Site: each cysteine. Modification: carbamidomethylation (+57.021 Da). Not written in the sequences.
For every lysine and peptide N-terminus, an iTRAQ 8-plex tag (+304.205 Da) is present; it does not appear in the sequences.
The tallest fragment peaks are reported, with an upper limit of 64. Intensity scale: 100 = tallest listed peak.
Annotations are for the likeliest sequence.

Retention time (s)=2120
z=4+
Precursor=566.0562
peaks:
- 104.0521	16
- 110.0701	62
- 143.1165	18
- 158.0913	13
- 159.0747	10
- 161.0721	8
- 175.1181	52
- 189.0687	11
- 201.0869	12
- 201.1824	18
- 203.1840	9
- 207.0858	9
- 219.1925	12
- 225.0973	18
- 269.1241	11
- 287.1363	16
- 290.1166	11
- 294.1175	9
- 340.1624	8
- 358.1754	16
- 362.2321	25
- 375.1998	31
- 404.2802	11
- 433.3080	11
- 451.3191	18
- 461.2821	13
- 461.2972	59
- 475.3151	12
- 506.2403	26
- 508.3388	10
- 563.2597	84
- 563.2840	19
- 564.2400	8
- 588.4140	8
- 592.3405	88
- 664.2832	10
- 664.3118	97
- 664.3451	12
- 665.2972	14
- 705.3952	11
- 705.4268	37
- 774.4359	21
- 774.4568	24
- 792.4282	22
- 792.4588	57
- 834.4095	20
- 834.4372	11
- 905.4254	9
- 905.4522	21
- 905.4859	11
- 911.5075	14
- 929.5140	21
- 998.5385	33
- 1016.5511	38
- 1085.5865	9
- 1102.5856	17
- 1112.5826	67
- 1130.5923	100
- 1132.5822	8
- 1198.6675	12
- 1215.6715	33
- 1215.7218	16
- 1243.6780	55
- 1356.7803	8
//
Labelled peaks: 175.1181: y1 +R, 375.1998: y3 +AE, 506.2403: y4 +M, 563.2597: y5 +G, 664.3118: y6 +T, 834.4095: y8 +GI, 905.4522: y9 +A, 362.2321: b1 +G, 461.2972: b2 +V, 592.3405: b3 +M, 705.4268: b4 +I, 792.4588: b5 +S, 929.5140: b6 +H, 1016.5511: b7 +S, 1130.5923: b8 +N, 1243.6780: b9 +I, 1356.7803: b10 +I, 158.0913: y1-NH3, 287.1363: y2-NH3, 358.1754: y3-NH3, 774.4568: b5-H2O, 911.5075: b6-H2O, 998.5385: b7-H2O, 1112.5826: b8-H2O, 705.3952: b11-H2O++, 433.3080: a2, 159.0747: internal TG, 189.0687: internal GM, 201.0869: internal AE, 207.0858: internal SH-H2O, 225.0973: internal SH, 290.1166: internal TGM, 104.0521: imm. M, 110.0701: imm. H
Leading candidate: GVMISHSNIIAGITGMAER
Conf.: firm, 99%
Modified residues: only the fixed ones
Explained intensity: 75%
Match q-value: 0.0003
Protein match: long-chain-fatty-acid--CoA ligase (ACSL3, A0ABI7ZPK7)
Location: 320-338
Residues the ladder does not order: G12-I13, A17-E18

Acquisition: This one is from Felis catus. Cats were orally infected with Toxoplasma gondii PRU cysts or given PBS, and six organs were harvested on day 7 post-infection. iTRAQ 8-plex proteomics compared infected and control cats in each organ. Proteolysis: trypsin. Note that the instrument was TripleTOF 5600.